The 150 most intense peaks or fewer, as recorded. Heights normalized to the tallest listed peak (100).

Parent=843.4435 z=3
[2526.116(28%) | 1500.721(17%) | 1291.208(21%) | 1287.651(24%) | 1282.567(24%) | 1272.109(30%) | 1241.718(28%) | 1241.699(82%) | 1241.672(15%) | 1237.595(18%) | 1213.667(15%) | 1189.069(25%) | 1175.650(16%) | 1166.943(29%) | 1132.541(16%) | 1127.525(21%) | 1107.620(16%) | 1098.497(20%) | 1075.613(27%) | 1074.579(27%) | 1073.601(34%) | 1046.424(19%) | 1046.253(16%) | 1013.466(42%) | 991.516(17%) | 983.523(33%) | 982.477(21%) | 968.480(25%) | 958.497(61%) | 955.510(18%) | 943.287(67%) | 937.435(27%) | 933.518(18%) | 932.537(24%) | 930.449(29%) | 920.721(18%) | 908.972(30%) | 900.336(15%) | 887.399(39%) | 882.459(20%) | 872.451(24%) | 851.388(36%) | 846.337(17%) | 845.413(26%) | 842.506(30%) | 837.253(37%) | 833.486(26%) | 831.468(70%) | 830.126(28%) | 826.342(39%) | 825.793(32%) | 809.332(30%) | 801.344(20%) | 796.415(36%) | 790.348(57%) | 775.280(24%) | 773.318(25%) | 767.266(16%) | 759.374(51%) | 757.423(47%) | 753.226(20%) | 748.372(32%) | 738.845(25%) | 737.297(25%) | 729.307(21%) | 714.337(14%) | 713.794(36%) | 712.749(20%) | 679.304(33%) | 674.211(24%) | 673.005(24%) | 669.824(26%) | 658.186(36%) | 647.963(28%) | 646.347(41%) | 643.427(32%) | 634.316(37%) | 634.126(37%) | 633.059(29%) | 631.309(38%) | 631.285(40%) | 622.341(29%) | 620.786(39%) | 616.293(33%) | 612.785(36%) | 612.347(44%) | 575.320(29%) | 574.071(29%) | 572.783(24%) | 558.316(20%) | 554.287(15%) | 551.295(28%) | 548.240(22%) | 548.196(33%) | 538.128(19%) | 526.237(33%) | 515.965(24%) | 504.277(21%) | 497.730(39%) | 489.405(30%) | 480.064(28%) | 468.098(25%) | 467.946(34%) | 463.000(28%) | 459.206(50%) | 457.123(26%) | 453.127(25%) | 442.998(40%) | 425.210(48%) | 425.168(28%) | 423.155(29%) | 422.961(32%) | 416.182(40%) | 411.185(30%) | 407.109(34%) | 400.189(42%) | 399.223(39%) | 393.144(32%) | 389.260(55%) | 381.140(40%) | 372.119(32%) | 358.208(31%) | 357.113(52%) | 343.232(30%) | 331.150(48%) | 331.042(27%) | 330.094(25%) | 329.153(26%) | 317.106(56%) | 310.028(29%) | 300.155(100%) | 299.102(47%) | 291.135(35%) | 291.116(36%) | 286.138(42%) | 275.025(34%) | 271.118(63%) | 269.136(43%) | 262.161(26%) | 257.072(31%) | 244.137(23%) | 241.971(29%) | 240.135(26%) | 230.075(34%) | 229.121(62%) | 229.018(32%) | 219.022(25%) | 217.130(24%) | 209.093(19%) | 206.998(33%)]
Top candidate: DSNVDC[Carbamidomethyl]IIEKLPAEITEVELLK
Chance of being right: 60%
Alternative assignments: something else, 40%
Marked peaks:
ion	m/z
b3-18	299.102
b3	317.106
b4	416.182
y11-18(2+)	612.347
b6-17	674.211
y7	831.468
b9	1046.424
y9	1073.601
y11	1241.699

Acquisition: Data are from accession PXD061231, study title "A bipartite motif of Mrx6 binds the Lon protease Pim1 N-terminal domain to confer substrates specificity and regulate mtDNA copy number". The sample was sourced from Saccharomyces cerevisiae. Sample details: material: mitochondria. Digestion of the proteins employed trypsin. Instrument = impact II. The peak lists were processed by MaxQuant, which moves fragments of known charge to their 1+ m/z.